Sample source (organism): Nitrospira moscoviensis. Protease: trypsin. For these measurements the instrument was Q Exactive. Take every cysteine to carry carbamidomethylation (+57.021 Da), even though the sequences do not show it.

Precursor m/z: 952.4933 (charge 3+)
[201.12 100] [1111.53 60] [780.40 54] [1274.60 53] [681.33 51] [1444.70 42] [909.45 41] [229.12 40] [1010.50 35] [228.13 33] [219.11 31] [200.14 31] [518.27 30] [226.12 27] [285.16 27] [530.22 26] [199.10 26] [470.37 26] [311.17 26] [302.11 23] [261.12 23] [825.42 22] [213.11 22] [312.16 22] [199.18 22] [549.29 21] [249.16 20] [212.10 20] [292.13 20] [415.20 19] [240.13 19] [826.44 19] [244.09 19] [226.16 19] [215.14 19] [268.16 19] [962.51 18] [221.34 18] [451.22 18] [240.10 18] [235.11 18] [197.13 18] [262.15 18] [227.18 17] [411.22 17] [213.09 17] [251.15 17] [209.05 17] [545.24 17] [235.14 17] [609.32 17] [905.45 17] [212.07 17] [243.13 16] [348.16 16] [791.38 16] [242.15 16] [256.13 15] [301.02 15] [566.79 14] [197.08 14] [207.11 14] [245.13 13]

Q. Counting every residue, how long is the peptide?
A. Number of residues: 24.

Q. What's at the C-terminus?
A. Arginine, written R.

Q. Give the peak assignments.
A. a(2) (201.12), y(9) (1111.53), y(6) (780.40), y(10) (1274.60), y(5) (681.33), y(12) (1444.70), y(7) (909.45), b(2) (229.12), y(8) (1010.50), y(4) (518.27), int NLG (285.16), b(4) (530.22), b(7)-H2O (825.42), b(3) (415.20), y(2) (262.15)

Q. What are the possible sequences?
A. DLWDLTVLLDNLGLYTTEVYQQSR (confident)

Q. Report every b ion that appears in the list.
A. b2, b3 and b4.

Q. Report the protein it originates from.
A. Putative RsbT co-antagonist protein rsbRA (NITMOv2_2687, A0A0K2GE18), residues 121 to 144.

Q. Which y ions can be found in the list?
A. y2, y4, y5, y6, y7, y8, y9, y10 and y12.